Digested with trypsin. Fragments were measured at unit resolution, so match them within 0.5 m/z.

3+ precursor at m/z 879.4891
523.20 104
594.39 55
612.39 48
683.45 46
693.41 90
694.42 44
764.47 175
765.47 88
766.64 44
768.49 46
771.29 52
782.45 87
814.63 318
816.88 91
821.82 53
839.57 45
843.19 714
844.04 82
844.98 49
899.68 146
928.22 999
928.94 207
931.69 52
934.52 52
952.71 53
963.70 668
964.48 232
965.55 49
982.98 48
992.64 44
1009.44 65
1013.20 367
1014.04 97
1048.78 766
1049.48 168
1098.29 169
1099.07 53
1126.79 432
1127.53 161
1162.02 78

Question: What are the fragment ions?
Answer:
mz,ion
768.49,y7
814.63,y15++
843.19,y16++ +G
899.68,y17++ +L
928.22,y18++ +G
963.70,y19++ +A
1013.20,y20++ +V
1048.78,y21++ +A
1098.29,y22++ +V
1126.79,y23++ +G
612.39,b7
782.45,b9 +VA
839.57,b10 +G
952.71,b11 +L
1009.44,b12 +G
693.41,b8-H2O
764.47,b9-H2O
934.52,b11-H2O
683.45,a8
523.20,b6-H2O or y9++
694.42,b8-H2O M+1
765.47,b9-H2O M+1

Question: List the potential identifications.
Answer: LGTLGVAVAGLGSVVNLALYNVEGGHR
Posterior probability: 99%

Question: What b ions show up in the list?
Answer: b7, b9, b10, b11 and b12.

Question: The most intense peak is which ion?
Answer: The peak at m/z 928.22 is y18++: the last 18 residues (GLGSVVNLALYNVEGGHR), charge 2+.